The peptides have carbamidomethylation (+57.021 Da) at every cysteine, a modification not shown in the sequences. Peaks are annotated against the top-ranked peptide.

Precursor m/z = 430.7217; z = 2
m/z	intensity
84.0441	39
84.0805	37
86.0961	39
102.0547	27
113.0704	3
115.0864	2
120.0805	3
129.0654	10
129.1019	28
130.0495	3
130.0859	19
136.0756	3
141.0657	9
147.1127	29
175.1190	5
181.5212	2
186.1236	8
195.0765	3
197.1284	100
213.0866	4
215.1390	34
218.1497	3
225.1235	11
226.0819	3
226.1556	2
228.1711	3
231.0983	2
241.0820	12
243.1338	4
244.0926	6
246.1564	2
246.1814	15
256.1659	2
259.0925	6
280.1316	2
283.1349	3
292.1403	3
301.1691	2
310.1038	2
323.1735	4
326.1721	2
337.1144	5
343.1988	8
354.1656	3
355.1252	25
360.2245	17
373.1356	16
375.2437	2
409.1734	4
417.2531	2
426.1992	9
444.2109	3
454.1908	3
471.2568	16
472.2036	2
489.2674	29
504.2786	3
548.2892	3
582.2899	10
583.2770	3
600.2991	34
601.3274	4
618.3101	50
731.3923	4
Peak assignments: y1 +K at 147.1127, y2 +V at 246.1814, y3 +N at 360.2245, y4 +E at 489.2674, y5 +E at 618.3101, y6 +L at 731.3923, b2 +EL at 243.1338, y1-H2O at 129.1019, y1-NH3 at 130.0859, y2-H2O at 228.1711, y3-NH3 at 343.1988, y4-H2O at 471.2568, y5-H2O at 600.2991, b2-H2O at 225.1235, b3-H2O at 354.1656, a1 at 102.0547, a2 at 215.1390, int. EN-H2O at 226.0819, int. EE-CO at 231.0983, int. EE-H2O at 241.0820, int. EN at 244.0926, int. EE at 259.0925, int. EEN-H2O at 355.1252, int. EEN at 373.1356, int. EENV at 472.2036, immonium E-H2O at 84.0441, immonium K-NH3 at 84.0805, immonium L/I at 86.0961
Proposed peptide: ELEENVK - 99%
PTMs: none | Precursor mass error: +0.2 ppm | Share of listed intensity explained: 69% | Bonds covered: 6 of 6 | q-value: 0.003 | Organism: Pisum sativum | Residues whose order the peaks leave open: none

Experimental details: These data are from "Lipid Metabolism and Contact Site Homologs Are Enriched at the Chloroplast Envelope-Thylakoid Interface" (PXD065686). The sample was sourced from Lathyrus oleraceus. Protease: trypsin. Run on Orbitrap Eclipse.